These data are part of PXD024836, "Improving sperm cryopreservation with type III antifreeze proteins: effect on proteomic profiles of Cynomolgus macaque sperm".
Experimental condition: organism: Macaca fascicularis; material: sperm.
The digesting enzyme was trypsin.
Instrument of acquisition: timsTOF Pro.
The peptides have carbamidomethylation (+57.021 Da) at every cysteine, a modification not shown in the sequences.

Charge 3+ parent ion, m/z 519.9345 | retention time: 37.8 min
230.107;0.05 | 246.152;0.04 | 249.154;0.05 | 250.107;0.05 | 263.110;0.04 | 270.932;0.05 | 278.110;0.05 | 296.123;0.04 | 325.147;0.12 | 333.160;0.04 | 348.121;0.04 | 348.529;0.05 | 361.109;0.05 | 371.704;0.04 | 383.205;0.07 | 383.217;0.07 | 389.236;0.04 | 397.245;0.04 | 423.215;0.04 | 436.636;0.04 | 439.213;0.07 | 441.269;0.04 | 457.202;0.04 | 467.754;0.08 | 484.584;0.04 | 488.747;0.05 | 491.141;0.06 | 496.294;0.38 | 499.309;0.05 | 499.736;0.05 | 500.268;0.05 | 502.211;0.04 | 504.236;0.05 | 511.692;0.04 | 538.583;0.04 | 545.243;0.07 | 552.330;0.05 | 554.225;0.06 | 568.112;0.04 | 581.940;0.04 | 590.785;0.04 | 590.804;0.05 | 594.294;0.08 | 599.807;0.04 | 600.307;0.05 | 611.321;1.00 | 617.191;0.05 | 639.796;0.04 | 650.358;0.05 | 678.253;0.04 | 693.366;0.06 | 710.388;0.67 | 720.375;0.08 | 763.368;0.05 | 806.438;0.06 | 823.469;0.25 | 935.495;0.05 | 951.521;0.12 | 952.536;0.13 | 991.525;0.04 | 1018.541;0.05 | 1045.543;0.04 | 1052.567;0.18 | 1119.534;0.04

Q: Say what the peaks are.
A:
  246.152 y(2)
  383.217 y(3)
  496.294 y(4)
  611.321 y(5)
  710.388 y(6)
  823.469 y(7)
  951.521 y(8)
  1052.567 y(9)
  594.294 y(5)-NH3
  693.366 y(6)-NH3
  806.438 y(7)-NH3
  467.754 y(8)-NH3++
  599.807 y(10)-NH3++
  325.147 b(3)-H2O
  278.110 int. NY
  441.269 int. LVDL
  600.307 y(10)-NH3++ 13C

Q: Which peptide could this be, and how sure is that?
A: EVNYTQLVDLHAR
Chance of being right: 99%
Not ruled out: none found

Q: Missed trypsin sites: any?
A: None were missed.